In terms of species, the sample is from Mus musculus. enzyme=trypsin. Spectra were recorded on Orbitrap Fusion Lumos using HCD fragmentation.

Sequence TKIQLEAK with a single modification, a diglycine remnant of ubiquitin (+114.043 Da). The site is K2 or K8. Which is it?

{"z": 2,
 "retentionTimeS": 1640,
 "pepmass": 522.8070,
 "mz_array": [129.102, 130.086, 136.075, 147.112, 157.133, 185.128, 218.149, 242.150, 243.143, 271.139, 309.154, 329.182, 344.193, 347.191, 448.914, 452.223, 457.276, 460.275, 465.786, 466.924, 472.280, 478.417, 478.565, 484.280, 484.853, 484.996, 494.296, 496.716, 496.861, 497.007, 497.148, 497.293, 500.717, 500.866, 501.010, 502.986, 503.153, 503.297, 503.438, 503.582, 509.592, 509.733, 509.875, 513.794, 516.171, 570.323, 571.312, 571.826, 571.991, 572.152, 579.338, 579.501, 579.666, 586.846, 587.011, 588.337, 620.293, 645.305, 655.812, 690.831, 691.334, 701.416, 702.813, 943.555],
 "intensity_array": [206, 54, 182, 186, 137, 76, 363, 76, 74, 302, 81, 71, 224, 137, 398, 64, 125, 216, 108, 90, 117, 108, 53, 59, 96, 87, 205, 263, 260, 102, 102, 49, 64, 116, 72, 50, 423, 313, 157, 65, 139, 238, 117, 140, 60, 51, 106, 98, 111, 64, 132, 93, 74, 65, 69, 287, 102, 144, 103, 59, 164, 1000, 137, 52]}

Modified at K2: TK(+114.04)IQLEAK. With the modification on K2 there is a fit to y2 at 218.149, y5 at 588.337 and y6 at 701.416; with it on K8 there is not.

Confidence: 0.99
Fragment assignments:
y1-H2O	129.10
y1-NH3	130.09
y1	147.11
y2	218.15
y3-H2O	329.18
b2	344.19
y3	347.19
b3	457.28
y4	460.28
y7(2+)	472.28
p-H2O(2+)	513.79
y5-H2O	570.32
y5-NH3	571.31
y5	588.34
y6	701.42
y7	943.56